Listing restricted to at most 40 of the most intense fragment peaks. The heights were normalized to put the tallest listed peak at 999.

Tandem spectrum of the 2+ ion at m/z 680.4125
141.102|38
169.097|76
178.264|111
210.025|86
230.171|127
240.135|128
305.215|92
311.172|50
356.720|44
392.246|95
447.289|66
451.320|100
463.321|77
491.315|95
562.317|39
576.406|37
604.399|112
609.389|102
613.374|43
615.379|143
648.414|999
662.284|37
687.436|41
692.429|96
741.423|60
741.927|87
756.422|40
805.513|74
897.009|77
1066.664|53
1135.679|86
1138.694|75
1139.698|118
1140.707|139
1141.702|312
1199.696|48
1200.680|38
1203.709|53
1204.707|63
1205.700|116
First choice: (+304.21)-SVLM(+15.99)GTK(+304.21) (confidence 0.99)
Modifications: a TMTpro tag on the N-terminus, oxidation on M4 and a TMTpro tag on K7
Elemental formula: C47[13C]14H108N10[15N]4O17S
Mass error: +1.2 ppm
Matched intensity: 46%
Cleavages seen: 5 of 6
Species: Mus musculus
Measured neutral mass: 1358.810 Da
Residues the ladder does not order: G5-T6
Ion assignments:
  305.215 whole tag
  392.246 b1
  451.320 y1
  463.321 a2
  491.315 b2
  576.406 a3
  604.399 b3
  609.389 y3
  648.414 p-CH4SO^2
  687.436 b4-CH4SO
  692.429 y4-CH4SO
  756.422 y4
  805.513 y5-CH4SO

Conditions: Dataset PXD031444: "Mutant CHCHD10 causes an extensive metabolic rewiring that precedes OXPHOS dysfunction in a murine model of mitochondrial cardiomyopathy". The biological material was derived from Mus musculus. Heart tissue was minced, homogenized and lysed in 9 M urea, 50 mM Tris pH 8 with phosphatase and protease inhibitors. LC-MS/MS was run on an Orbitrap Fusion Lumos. The peptides come from proteins digested with trypsin. MS instrument: Orbitrap Fusion Lumos | fragmentation: HCD.